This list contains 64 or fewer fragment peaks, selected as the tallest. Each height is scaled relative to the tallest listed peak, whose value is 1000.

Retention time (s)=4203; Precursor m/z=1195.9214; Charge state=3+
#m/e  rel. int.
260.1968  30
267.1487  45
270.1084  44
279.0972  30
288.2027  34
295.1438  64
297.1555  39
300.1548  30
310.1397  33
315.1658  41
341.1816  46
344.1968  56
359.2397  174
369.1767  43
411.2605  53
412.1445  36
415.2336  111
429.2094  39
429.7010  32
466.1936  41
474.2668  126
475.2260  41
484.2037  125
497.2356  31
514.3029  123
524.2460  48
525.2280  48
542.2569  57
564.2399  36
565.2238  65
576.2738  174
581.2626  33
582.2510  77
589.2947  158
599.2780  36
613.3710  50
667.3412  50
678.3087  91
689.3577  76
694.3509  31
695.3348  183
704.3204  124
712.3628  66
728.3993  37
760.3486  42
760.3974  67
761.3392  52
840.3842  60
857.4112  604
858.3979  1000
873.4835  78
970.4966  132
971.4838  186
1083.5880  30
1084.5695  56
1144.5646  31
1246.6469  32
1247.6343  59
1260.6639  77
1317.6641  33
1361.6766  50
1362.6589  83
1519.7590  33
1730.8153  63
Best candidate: EANNLGIPVFAVVDTNSNPDGVDYIIPGN[Deamidated]DDAIR
Reliability: good, 85%
PTMs: deamidation on N29
Monoisotopic mass: 3584.7271 Da
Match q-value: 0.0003
Protein's organism: Aliivibrio salmonicida
Measured neutral mass: 3584.742 Da
Residues whose order the peaks leave open: E1-L5, P8-N18, P19-V22, I33-R34
Ions assigned: 270.1084 internal-PDG, 279.0972 internal-DY, 288.2027 y2, 300.1548 internal-DAI, 344.1968 internal-PVF, 359.2397 y3, 369.1767 internal-PDGV, 412.1445 b4-NH3, 415.2336 internal-PVFA, 429.7010 y8²⁺, 474.2668 y4, 484.2037 internal-PDGVD, 514.3029 internal-PVFAV, 524.2460 b5-H2O, 525.2280 b5-NH3, 542.2569 b5, 581.2626 b6-H2O, 582.2510 b6-NH3, 589.2947 y5, 599.2780 b6, 613.3710 internal-PVFAVV, 694.3509 b7-H2O, 695.3348 b7-NH3, 704.3204 y6, 712.3628 b7, 761.3392 y7, 840.3842 y8-H2O, 858.3979 y8, 971.4838 y9, 1084.5695 y10, 1247.6343 y11, 1362.6589 y12, 1730.8153 y16

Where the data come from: Organism(s): Aliivibrio salmonicida LFI1238. Recorded for this sample: strain: LFI1238; medium: minimal medium with 1% beta-chitin as sole carbon source; time: mid-exponential phase. The sample was digested using trypsin. Fragmentation by HCD; spectra measured on Q Exactive.